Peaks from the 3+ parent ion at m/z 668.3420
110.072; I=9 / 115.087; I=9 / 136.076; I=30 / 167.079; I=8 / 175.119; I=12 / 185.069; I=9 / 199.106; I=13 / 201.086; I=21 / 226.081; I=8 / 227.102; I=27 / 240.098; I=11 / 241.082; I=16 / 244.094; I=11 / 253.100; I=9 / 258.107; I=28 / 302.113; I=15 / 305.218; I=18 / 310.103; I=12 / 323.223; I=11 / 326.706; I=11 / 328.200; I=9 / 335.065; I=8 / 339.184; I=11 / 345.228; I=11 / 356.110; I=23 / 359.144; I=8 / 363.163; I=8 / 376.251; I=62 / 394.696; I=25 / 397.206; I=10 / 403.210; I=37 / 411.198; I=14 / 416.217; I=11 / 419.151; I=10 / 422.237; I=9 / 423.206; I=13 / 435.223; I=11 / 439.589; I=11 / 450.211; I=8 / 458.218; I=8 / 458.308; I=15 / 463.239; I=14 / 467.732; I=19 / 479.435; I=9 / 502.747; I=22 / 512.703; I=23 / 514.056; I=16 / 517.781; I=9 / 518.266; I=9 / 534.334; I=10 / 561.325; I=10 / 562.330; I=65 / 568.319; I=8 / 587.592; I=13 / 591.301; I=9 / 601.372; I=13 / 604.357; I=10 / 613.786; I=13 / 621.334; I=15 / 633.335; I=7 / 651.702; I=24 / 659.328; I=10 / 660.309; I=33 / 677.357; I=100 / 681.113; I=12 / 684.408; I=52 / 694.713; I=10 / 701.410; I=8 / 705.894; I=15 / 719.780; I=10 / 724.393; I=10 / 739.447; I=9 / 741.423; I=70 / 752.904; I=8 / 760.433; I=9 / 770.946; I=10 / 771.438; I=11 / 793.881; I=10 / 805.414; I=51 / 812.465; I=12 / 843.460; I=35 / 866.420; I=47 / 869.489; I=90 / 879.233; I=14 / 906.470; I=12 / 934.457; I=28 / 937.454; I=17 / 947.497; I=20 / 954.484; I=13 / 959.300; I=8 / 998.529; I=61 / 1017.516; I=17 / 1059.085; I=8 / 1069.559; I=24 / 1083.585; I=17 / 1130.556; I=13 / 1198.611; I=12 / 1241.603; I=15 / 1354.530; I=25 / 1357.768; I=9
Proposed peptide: (+304.21)-AWDQEAEGAGPELGLR 0.99
Molecular formula: C81[13C]7H136N22[15N]2O29 | Theoretical neutral mass: 2002.0081 Da | Precursor mass error: -1.9 ppm | Explained intensity: 41% | Cleavages seen: 13 of 15 | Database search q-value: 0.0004 | Protein: Aldehyde dehydrogenase family 16 member A1 (ALDH16A1, Q8IZ83) | Position in protein: 774-789 | Precursor neutral mass: 2002.004 Da | Order taken from the database: P11-E12, G14-L15
What each peak is: [(175.119, "y1"), (240.098, "int(AEG-H2O)"), (258.107, "int(AEG)"), (328.200, "y3-NH3"), (345.228, "y3"), (376.251, "b1"), (397.206, "int(GPEL)"), (458.308, "y4"), (534.334, "a2"), (562.330, "b2"), (591.301, "y12-NH3 2+"), (677.357, "b3"), (684.408, "y6"), (724.393, "y7-NH3"), (741.423, "y7"), (805.414, "b4"), (812.465, "y8"), (869.489, "y9"), (906.470, "a5"), (934.457, "b5"), (998.529, "y10"), (1069.559, "y11"), (1198.611, "y12")]

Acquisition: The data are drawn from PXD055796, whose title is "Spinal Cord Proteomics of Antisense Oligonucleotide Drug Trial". Derived from Homo sapiens. Protein digestion was performed with trypsin. Instrument used: Orbitrap Astral. Fragmentation used: HCD.